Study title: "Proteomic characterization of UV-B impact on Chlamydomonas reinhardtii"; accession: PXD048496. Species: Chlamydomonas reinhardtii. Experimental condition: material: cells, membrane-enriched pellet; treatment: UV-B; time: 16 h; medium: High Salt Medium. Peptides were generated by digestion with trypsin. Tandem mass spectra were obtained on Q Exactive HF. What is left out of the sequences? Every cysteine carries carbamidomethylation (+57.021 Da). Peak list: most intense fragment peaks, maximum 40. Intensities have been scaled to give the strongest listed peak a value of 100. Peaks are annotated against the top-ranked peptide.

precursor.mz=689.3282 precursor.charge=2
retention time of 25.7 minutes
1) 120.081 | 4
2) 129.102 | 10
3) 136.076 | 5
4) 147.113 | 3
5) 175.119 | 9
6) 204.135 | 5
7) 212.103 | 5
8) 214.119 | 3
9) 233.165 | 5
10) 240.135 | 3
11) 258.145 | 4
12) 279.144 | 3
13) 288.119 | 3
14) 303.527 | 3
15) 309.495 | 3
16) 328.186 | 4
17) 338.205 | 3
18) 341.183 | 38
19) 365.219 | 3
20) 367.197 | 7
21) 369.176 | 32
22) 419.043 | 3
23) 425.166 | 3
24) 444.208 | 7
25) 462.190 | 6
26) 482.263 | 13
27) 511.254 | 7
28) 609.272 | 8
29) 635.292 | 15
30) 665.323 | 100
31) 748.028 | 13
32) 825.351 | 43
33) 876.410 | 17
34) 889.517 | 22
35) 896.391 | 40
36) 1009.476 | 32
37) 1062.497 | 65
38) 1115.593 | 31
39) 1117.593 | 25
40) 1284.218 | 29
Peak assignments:
- y1-H2O, 129.102
- imm Y, 136.076
- y1, 147.113
- y2, 204.135
- int PGG, 212.103
- int TGV-H2O, 240.135
- int TGV, 258.145
- a4, 341.183
- y3, 367.197
- b4, 369.176
- b5, 482.263
- y5, 511.254
- y7, 665.323
- y8, 825.351
- y9, 896.391
- y10, 1009.476
Best hit: (-17.03)-QTGVLACPGGSYGK, probability 0.99
Modifications: cyclisation to pyroglutamate on the N-terminus
Intensity explained: 55%
Source protein: Transmembrane 9 superfamily member (CHLRE_12g494350v5, A0A2K3D1S0)
Location: 98-111
Observed mass: 1376.642 Da
Order not shown by the fragments: Q1-V4, P8-G9, G10-S11